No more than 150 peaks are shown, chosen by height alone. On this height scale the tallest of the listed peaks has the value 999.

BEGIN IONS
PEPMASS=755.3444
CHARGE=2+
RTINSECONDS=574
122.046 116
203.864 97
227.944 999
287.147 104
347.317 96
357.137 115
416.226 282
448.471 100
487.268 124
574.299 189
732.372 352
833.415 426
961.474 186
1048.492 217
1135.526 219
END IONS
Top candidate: TGSESSQTGTSAPSGR
Posterior probability: 99%
Close rivals: none close
Calculated mass: 1508.6703 Da
Precursor error: +2.6 ppm
Matched intensity: 58%
Cleavages seen: 8 of 15
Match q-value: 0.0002
Precursor neutral mass: 1508.674 Da
Residues whose order the peaks leave open: T1-E4, G9-T10, P13-R16
Peak assignments:
416.23  y4
487.27  y5 +A
574.30  y6 +S
732.37  y8 +GT
833.42  y9 +T
961.47  y10 +Q
1048.49  y11 +S
1135.53  y12 +S
357.14  b4-H2O

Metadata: The study's record names Mus musculus and Heterocephalus glaber. Recorded for this sample: extract: in-gel tryptic digest. Enzyme used for proteolysis: trypsin. Which instrument and fragmentation? Orbitrap Exploris 480 and HCD.